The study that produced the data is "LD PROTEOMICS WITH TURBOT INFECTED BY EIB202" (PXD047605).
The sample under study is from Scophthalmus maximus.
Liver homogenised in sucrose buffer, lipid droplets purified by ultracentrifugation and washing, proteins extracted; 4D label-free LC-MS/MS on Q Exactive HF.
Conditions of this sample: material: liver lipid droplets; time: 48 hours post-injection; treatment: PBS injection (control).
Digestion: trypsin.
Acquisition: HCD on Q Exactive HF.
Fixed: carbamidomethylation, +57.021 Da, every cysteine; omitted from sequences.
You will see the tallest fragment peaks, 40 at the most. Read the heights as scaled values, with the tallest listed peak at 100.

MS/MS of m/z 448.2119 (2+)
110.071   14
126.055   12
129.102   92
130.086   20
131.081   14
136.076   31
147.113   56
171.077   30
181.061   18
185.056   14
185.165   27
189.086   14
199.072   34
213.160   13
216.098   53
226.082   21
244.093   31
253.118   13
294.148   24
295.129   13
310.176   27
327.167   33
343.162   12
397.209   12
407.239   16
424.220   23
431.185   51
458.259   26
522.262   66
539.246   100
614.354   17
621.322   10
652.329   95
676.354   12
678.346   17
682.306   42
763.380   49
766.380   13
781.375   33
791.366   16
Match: NELDNYK
Posterior probability: 0.99
Other candidates: n/a
Mass error: +1.0 ppm
Explained intensity: 49%
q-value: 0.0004
Measured neutral mass: 894.409 Da
Marked peaks: 539.246 y4 | 652.329 y5 | 129.102 y1-H2O | 147.113 y1 | 216.098 a2 | 781.375 y6 | 244.093 b2 | 136.076 immonium Y | 310.176 y2 | 424.220 y3 | 226.082 b2-H2O | 130.086 y1-NH3 | 343.162 internal LDN